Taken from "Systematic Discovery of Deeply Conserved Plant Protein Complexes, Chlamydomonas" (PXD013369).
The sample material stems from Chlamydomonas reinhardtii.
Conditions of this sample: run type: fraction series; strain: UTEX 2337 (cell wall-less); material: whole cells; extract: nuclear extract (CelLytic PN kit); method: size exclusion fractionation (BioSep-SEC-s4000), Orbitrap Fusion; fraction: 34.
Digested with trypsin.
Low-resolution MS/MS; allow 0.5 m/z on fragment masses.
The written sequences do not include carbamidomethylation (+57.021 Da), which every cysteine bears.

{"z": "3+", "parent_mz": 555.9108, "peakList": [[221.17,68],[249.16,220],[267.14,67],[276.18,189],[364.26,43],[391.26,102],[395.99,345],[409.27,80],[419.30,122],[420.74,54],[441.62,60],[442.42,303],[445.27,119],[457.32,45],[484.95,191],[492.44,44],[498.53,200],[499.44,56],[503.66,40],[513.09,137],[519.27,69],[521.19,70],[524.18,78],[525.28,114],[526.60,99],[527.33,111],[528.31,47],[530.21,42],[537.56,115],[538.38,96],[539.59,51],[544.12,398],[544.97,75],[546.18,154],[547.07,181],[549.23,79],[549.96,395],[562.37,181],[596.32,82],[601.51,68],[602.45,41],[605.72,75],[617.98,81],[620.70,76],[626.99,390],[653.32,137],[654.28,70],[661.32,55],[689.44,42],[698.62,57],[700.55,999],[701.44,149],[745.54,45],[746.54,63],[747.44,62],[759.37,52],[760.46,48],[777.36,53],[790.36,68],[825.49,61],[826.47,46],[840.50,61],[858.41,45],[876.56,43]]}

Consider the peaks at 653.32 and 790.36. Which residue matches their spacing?
The peaks are 137.04 apart, matching histidine (H) with residue mass 137.06.

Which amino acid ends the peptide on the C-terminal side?
That is arginine (R).

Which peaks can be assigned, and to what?
y3 (409.27) | y4 (524.18) | y5 (653.32) | y6 (790.36) | y6++ (395.99) | y7++ (445.27) | y8++ (526.60) | y9++ (562.37) | y10++ (626.99) | y11++ (700.55) | y12+++ (513.09) | b2 (267.14) | b6 (777.36) | b7 (876.56) | b12++ (746.54) | y3-H2O (391.26) | y10-H2O++ (617.98) | b2-H2O (249.16) | b4-H2O (525.28) | b5-H2O (596.32) | prec-H2O+++ (549.96) | y5 13C (654.28)

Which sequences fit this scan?
EHFEAYVHEDYAR [99%]

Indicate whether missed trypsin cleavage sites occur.
No, none.